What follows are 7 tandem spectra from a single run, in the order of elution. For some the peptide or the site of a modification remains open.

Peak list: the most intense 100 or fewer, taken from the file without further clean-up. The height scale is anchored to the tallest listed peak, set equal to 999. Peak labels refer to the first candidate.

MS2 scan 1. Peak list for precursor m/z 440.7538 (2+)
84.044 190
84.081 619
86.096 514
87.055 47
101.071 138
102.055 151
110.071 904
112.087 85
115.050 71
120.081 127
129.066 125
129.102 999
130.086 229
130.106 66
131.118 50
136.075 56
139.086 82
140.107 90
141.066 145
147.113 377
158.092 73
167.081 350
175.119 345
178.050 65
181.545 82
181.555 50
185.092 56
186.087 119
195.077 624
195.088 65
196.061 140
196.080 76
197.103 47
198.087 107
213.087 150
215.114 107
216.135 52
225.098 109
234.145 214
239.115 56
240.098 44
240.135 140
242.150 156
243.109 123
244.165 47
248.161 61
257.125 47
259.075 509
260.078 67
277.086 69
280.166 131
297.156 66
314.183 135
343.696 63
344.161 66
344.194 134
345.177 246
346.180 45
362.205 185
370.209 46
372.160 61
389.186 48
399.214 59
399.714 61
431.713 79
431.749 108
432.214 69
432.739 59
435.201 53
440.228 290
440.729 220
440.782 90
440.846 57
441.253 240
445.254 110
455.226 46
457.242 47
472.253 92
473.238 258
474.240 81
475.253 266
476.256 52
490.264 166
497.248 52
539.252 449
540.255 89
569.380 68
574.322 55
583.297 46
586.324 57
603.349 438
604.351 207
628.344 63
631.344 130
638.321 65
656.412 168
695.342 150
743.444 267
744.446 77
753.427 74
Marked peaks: 175.119 y1 +R, 569.380 y4 +PK[Propionyl]I, 656.412 y5 +S, 743.444 y6 +S, 225.098 b2 +HS, 297.156 b5²⁺ +SPK[Propionyl], 158.092 y1-NH3, 197.103 a2, 431.749 parent-H2O²⁺, 86.096 imm. L/I, 110.071 imm. H, 112.087 imm. R-NH3, 744.446 y6 13C
Best hit: HSSPK[Propionyl]IR
Conf.: 0.75
Competing matches: other [0.25]

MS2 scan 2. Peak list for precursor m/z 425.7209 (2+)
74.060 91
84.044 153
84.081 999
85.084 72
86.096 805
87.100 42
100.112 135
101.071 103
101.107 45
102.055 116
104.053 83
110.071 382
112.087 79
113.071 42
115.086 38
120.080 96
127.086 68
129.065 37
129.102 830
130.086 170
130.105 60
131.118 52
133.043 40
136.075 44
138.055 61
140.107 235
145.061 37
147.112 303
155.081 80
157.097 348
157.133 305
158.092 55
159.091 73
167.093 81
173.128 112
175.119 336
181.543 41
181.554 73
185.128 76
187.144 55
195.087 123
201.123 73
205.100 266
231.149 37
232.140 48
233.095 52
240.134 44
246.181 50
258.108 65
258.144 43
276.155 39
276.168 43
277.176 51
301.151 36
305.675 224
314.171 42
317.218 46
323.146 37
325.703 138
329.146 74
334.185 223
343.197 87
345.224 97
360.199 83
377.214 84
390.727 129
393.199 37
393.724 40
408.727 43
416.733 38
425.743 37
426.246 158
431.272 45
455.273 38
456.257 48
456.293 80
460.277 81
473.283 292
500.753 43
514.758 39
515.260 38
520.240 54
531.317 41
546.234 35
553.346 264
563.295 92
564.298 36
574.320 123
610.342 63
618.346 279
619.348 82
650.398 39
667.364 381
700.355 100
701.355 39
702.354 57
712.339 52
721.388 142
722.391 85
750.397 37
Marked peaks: 147.112 y1 +K, 276.155 y2 +E, 460.277 y3 +K[Propionyl], 531.317 y4 +A, 618.346 y5 +S, 233.095 b2 +TM, 129.102 y1-H2O, 130.086 y1-NH3, 258.144 y2-H2O, 74.060 a1, 205.100 a2, 84.044 imm. E-H2O, 84.081 imm. K-NH3, 101.107 imm. K, 102.055 imm. E, 104.053 imm. M, 85.084 imm. K-NH3 13C, 130.105 y1-H2O 13C, 619.348 y5 13C
Best hit: TMSAK[Propionyl]EK
Conf.: 0.40
Competing matches: other [0.60]

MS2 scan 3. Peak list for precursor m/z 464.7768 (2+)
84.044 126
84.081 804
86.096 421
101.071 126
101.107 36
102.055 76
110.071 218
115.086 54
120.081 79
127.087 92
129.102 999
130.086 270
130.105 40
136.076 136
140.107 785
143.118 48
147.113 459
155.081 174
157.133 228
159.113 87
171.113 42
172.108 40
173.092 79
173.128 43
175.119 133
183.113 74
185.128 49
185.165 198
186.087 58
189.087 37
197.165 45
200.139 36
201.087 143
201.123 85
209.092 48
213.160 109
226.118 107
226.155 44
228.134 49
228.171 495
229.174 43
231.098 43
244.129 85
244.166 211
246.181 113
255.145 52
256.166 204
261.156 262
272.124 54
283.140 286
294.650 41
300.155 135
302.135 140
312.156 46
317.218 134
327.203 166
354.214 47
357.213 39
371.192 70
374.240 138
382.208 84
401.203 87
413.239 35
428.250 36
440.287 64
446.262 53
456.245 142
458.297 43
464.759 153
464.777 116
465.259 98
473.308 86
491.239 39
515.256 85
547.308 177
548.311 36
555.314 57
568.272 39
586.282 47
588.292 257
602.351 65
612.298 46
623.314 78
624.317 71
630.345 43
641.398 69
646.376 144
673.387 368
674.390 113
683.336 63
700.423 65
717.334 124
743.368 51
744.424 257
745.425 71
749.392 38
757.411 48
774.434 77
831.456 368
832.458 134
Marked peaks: 147.113 y1 +K, 261.156 y2 +N, 374.240 y3 +L, 473.308 y4 +V, 602.351 y5 +E, 673.387 y6 +A, 744.424 y7 +A, 256.166 b2 +K[Propionyl]A, 327.203 b3 +A, 456.245 b4 +E, 555.314 b5 +V, 129.102 y1-H2O, 130.086 y1-NH3, 244.129 y2-NH3, 357.213 y3-NH3, 157.133 a1, 228.171 a2, 428.250 a4, 464.777 parent²⁺, 272.124 internal AAE, 300.155 internal AEV, 371.192 internal AAEV, 413.239 internal AEVL, 84.044 imm. E-H2O, 84.081 imm. K-NH3, 86.096 imm. L/I, 101.107 imm. K, 102.055 imm. E, 130.105 y1-H2O 13C, 229.174 a2 13C, 674.390 y6 13C, 745.425 y7 13C
Best hit: K[Propionyl]AAEVLNK
Conf.: 0.85
Competing matches: other [0.15]
Theoretical neutral mass: 927.5389 Da
Error: +0.1 ppm
Protein: Heterogeneous nuclear ribonucleoprotein M (HNRNPM, P52272)
Order not fixed by the main ion series: none

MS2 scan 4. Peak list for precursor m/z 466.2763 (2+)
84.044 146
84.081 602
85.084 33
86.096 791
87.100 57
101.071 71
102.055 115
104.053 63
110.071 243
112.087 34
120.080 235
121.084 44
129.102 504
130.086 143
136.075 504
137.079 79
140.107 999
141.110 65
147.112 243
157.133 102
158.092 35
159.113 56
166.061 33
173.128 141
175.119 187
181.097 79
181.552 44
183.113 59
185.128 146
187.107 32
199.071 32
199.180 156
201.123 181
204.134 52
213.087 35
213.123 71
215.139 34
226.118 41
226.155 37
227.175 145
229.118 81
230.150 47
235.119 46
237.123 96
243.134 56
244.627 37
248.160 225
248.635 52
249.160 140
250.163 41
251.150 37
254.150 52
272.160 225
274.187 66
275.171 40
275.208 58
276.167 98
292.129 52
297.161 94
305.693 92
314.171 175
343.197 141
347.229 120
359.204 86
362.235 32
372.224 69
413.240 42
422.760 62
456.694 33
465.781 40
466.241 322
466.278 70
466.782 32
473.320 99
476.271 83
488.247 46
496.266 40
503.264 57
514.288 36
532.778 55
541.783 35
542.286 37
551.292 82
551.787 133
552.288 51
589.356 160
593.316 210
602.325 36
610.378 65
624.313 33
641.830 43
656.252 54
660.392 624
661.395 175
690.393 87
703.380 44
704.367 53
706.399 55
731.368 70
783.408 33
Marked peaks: 147.112 y1 +K, 248.160 y2 +T, 347.229 y3 +V, 476.271 y4 +E, 589.356 y5 +L, 660.392 y6 +A, 422.760 y7²⁺ +K[Propionyl], 272.160 b2 +SK[Propionyl], 343.197 b3 +A, 129.102 y1-H2O, 130.086 y1-NH3, 230.150 y2-H2O, 254.150 b2-H2O, 466.278 parent²⁺, 314.171 internal ALE, 413.240 internal ALEV, 84.044 imm. E-H2O, 84.081 imm. K-NH3, 86.096 imm. L/I, 102.055 imm. E, 85.084 imm. K-NH3 13C, 87.100 imm. L/I 13C, 466.782 parent²⁺ 13C, 661.395 y6 13C
Best hit: SK[Propionyl]ALEVTK
Conf.: 0.90
Theoretical neutral mass: 930.5386 Da
Error: -0.6 ppm
Protein: Aldo-keto reductase family 1 member C3 (AKR1C3, P42330)
Order not fixed by the main ion series: none

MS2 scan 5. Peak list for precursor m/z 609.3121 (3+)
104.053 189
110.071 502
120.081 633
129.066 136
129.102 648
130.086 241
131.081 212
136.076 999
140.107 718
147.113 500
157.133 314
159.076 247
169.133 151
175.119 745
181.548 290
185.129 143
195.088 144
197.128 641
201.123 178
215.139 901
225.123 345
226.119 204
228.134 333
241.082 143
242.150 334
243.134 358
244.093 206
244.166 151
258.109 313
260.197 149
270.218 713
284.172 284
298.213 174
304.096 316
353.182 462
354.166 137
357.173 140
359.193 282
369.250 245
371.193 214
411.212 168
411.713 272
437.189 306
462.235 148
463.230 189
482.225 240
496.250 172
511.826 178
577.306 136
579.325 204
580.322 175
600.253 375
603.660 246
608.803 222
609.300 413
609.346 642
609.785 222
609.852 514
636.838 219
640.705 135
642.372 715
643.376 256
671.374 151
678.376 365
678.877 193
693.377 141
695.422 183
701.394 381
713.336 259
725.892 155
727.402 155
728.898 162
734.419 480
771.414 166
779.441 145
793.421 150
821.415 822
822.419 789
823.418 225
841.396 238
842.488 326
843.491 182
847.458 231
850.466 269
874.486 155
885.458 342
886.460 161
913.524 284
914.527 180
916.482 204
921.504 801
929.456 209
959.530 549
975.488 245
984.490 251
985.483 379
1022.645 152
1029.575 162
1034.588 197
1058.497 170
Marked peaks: 175.119 y1 +R, 642.372 y4 +PWK[Propionyl], 771.414 y5 +E, 885.458 y6 +N, 195.088 b2 +HG, 437.189 b4 +NQ, 600.253 b5 +Y, 713.336 b6 +I, 357.173 b6²⁺, 841.396 b7 +Q, 110.071 imm. H, 136.076 imm. Y, 643.376 y4 13C, 886.460 y6 13C
Best hit: HGNQYIQVNEPWK[Propionyl]R via the M+1 peak
Conf.: 0.90
Theoretical neutral mass: 1823.9067 Da
Protein: Methionine--tRNA ligase, cytoplasmic (MARS1, P56192)
Order not fixed by the main ion series: H1-G2, N3-Q4, P11-K13

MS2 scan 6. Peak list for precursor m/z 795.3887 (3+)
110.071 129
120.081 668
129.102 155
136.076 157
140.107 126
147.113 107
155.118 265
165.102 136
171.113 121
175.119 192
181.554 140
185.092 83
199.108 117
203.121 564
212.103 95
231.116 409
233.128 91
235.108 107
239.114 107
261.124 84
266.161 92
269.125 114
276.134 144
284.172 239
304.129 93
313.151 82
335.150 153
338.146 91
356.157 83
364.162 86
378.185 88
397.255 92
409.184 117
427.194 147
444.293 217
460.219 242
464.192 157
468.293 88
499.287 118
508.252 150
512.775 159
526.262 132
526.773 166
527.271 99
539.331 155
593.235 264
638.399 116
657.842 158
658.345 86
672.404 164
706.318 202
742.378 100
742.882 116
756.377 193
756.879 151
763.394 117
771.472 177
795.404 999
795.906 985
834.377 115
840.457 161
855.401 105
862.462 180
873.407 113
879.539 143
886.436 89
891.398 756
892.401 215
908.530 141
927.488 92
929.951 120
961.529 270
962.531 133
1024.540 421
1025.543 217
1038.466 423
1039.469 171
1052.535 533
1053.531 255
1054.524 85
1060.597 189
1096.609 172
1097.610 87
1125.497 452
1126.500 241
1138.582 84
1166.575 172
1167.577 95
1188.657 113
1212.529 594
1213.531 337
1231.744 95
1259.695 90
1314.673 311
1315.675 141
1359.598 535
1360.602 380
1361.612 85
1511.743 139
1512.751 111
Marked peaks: 147.113 y1 +K, 284.172 y2 +H, 397.255 y3 +L, 468.293 y4 +A, 539.331 y5 +A, 638.399 y6 +V, 840.457 y8 +SD, 927.488 y9 +S, 1024.540 y10 +P, 512.775 y10²⁺, 1138.582 y11 +N, 1511.743 y14 +PT[Formyl]F, 756.377 y14²⁺, 886.436 y16²⁺ +PY, 929.951 y17²⁺ +S, 212.103 b3 +GGP, 269.125 b4 +G, 356.157 b5 +S, 427.194 b6 +A, 526.262 b7 +V, 873.407 b10 +SPY, 129.102 y1-H2O, 266.161 y2-H2O, 338.146 b5-H2O, 409.184 b6-H2O, 508.252 b7-H2O, 855.401 b10-H2O, 313.151 internal PGSA, 110.071 imm. H, 120.081 imm. F, 136.076 imm. Y, 756.879 y14²⁺ 13C, 1025.543 y10 13C, 1512.751 y14 13C
Best hit: GGPGSAVSPYPT[Formyl]FNPSSDVAALHK
Conf.: 0.50
Competing matches: GGPGSAVSPYPTFNPS[Formyl]SDVAALHK [0.15]; other [0.35]

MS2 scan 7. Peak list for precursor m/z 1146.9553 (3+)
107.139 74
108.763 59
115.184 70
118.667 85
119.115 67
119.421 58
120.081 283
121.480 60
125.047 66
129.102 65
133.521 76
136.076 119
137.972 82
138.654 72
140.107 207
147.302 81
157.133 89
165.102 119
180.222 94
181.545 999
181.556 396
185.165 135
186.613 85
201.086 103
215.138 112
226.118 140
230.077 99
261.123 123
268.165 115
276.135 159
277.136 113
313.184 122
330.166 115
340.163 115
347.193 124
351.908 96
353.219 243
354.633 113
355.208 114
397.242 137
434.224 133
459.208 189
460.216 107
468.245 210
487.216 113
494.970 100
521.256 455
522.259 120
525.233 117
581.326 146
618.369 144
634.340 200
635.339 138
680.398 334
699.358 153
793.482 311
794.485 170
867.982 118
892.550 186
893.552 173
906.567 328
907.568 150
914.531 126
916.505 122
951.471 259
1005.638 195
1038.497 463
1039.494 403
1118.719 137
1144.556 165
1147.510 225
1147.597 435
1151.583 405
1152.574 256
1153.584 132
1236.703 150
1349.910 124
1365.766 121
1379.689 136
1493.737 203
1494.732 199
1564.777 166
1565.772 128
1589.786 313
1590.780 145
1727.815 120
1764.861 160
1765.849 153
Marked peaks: 347.193 y3 +AEK, 434.224 y4 +S, 521.256 y5 +S, 634.340 y6 +I, 951.471 y9 +STE, 1038.497 y10 +S, 1151.583 y11 +I, 1379.689 y13 +DI, 1493.737 y14 +N, 1564.777 y15 +A, 680.398 b6, 793.482 b7 +L, 397.242 b7²⁺, 892.550 b8 +V, 1005.638 b9 +L, 1118.719 b10 +L, 129.102 y1-H2O, 330.166 y3-NH3, 185.165 a2, 268.165 internal VPA, 353.219 internal PAK[Propionyl], 459.208 internal SEIE, 468.245 internal PAK[Propionyl]D, 581.326 internal PAK[Propionyl]DL, 460.216 internal SEIE 13C, 522.259 y5 13C, 635.339 y6 13C, 794.485 b7 13C, 893.552 b8 13C, 1039.494 y10 13C, 1494.732 y14 13C, 1565.772 y15 13C
Best hit: IVPAK[Propionyl]DLVLLSEIEVAQANDIISSTEISSAEK
Conf.: 0.40
Competing matches: other [0.60]

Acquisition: The study covers Escherichia coli and Homo sapiens. Sample details: strain: A549; material: cells; treatment: no fixation; dose: 1 mM labeling reagent; time: 30 min labeling; medium: Ham's F-12K with 10% FBS. The digestion used trypsin. Instrument: Orbitrap Eclipse; fragmentation: HCD.